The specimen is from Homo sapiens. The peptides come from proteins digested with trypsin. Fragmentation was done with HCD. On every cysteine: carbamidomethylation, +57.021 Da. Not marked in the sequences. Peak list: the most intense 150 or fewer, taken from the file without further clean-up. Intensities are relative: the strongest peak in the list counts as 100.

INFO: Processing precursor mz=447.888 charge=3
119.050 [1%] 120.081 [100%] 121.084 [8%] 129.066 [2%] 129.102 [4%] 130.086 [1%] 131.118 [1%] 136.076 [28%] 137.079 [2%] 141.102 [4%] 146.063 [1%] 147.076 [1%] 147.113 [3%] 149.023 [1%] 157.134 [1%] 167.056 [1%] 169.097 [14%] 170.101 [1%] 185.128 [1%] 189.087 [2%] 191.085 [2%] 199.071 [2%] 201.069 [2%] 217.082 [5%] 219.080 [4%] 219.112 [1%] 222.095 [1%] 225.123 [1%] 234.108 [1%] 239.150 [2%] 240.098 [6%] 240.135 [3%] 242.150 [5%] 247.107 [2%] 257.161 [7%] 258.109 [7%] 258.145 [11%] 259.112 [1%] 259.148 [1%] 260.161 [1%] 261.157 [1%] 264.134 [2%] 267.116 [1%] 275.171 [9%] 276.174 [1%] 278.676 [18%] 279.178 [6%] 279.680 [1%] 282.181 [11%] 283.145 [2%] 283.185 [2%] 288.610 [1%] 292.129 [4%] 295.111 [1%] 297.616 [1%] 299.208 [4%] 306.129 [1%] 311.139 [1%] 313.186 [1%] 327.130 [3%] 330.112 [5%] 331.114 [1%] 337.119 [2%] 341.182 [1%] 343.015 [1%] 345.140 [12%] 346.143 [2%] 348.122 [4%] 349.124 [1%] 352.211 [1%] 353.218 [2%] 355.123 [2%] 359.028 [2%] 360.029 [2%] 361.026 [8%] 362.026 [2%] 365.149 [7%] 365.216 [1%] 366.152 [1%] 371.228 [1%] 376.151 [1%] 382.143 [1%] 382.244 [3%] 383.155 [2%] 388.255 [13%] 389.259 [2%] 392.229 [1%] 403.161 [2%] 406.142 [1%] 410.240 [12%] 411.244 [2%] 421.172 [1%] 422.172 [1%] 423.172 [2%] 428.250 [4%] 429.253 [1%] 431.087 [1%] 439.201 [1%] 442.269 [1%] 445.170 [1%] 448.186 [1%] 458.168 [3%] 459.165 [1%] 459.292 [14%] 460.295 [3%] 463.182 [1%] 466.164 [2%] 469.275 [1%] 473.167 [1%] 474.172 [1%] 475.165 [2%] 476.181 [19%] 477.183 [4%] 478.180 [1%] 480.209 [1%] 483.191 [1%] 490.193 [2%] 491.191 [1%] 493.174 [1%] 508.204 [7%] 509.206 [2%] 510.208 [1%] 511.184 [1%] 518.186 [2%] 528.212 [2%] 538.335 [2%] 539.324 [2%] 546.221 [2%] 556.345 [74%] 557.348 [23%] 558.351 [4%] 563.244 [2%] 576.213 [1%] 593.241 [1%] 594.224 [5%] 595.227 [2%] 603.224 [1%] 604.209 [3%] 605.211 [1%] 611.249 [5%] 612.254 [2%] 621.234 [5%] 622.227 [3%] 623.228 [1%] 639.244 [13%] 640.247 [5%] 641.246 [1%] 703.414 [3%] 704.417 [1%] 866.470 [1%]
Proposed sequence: MSEQYFPALQK (99%)
Mods: none | Calculated monoisotopic mass: 1340.6435 Da | Intensity explained: 81% | Protein: Fanconi anemia core complex-associated protein 24 (FAAP24, Q9BTP7) | Precursor neutral mass: 1340.642 Da
Matched peaks:
120.081,immonium F
121.084,immonium F M+1
129.102,y1-H2O
130.086,y1-NH3
136.076,immonium Y
137.079,immonium Y M+1
141.102,int(PA-CO)
147.113,y1
157.134,int(AL-CO)
169.097,int(PA)
170.101,int(PA) M+1
185.128,int(AL)
189.087,int(SE-CO)
191.085,a2
199.071,int(SE-H2O)
201.069,b2-H2O
217.082,int(SE)
219.080,b2
240.098,int(EQ-H2O)
242.150,int(LQ)
257.161,y2-H2O
258.109,int(EQ)
258.145,y2-NH3
259.112,int(EQ) M+1
259.148,y2-NH3 M+1
264.134,int(QY-CO)
275.171,y2
276.174,y2 M+1
278.676,y5^2
279.178,y5^2 M+1
279.680,y5^2 M+2
282.181,int(PAL)
283.145,int(YF-CO)
283.185,int(PAL) M+1
292.129,int(QY)
311.139,int(YF)
313.186,int(ALQ)
327.130,int(SEQ-H2O)
330.112,b3-H2O
331.114,b3-H2O M+1
345.140,int(SEQ)
346.143,int(SEQ) M+1
348.122,b3
349.124,b3 M+1
352.211,y6^2
371.228,y3-NH3
388.255,y3
389.259,y3 M+1
403.161,int(EQY-H2O)
410.240,int(PALQ)
411.244,int(PALQ) M+1
421.172,int(EQY)
442.269,y4-NH3
448.186,a4
458.168,b4-H2O
459.292,y4
460.295,y4 M+1
476.181,b4
477.183,b4 M+1
508.204,int(SEQY)
509.206,int(SEQY) M+1
510.208,int(SEQY) M+2
539.324,y5-NH3
556.345,y5
557.348,y5 M+1
558.351,y5 M+2
611.249,a5
612.254,a5 M+1
621.234,b5-H2O
639.244,b5
640.247,b5 M+1
641.246,b5 M+2
703.414,y6
704.417,y6 M+1
866.470,y7